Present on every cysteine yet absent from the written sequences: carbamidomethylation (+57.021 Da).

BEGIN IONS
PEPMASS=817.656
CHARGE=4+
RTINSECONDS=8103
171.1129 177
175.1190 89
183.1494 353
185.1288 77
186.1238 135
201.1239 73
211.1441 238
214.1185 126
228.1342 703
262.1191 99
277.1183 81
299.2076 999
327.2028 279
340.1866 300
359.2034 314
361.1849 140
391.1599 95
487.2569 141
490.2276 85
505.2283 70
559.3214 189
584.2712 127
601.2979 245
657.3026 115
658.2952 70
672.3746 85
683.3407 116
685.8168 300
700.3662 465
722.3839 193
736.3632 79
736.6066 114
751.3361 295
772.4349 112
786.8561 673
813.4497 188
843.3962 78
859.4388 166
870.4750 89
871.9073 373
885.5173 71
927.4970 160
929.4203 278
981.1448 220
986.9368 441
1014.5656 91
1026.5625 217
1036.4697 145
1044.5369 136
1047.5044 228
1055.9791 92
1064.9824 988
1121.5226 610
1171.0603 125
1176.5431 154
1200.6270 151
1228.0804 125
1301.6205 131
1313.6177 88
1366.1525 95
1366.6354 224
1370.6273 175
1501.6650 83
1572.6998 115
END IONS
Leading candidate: LGGVPIEFNVIGVDDGIAMGHEGMHYSLPSR
Certainty: 99%
Modified residues: none
Molecular formula: C144H223N39O44S2
Bond coverage: 24 of 30
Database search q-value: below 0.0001
From protein: Dihydroxy-acid dehydratase (ilvD, O67009)
Position in protein: 66-96
Species: Aquifex aeolicus
Residues whose order the peaks leave open: L1-G2, P5-E7, G23-M24, S27-L28, P29-S30
Explained peaks: 171.1129 = b2, 175.1190 = y1, 183.1494 = internal PI-CO, 186.1238 = internal NV-CO, 201.1239 = internal SL, 211.1441 = internal PI, 214.1185 = internal NV, 228.1342 = b3, 262.1191 = internal FN, 277.1183 = internal EF, 299.2076 = a4, 327.2028 = b4, 340.1866 = internal PIE, 359.2034 = y3, 391.1599 = internal EFN, 487.2569 = internal PIEF, 490.2276 = internal EFNV, 559.3214 = y5, 601.2979 = internal PIEFN, 657.3026 = y11^2, 658.2952 = y18^3, 685.8168 = y12^2, 700.3662 = internal PIEFNV, 722.3839 = y6, 751.3361 = y13^2, 786.8561 = y14^2, 813.4497 = b8, 843.3962 = y15^2, 859.4388 = y7, 871.9073 = y16^2, 927.4970 = b9, 929.4203 = y17^2, 981.1448 = y27^3, 986.9368 = y18^2, 1026.5625 = b10, 1036.4697 = y19^2, 1047.5044 = y9, 1055.9791 = y20-H2O^2, 1064.9824 = y20^2, 1121.5226 = y21^2, 1171.0603 = y22^2, 1176.5431 = y10, 1228.0804 = y23^2, 1301.6205 = y24^2, 1313.6177 = y11, 1370.6273 = y12, 1501.6650 = y13, 1572.6998 = y14
Probably mixed in: IASYGEELANLIGER (2+, m/z 817.92): 185.1288 = b2, 361.1849 = y3, 772.4349 = y7, 885.5173 = y8, 1200.6270 = y11

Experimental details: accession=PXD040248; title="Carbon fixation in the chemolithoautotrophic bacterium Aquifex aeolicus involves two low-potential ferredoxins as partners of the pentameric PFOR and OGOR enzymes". Sample organism: Aquifex aeolicus. Experimental condition: strain: VF5; material: cells; medium: SME mineral medium with thiosulfate under H2/CO2; time: late exponential phase; extract: total protein extract (5% SDS), S-Trap digestion. enzyme=trypsin. These are HCD spectra acquired on Q Exactive.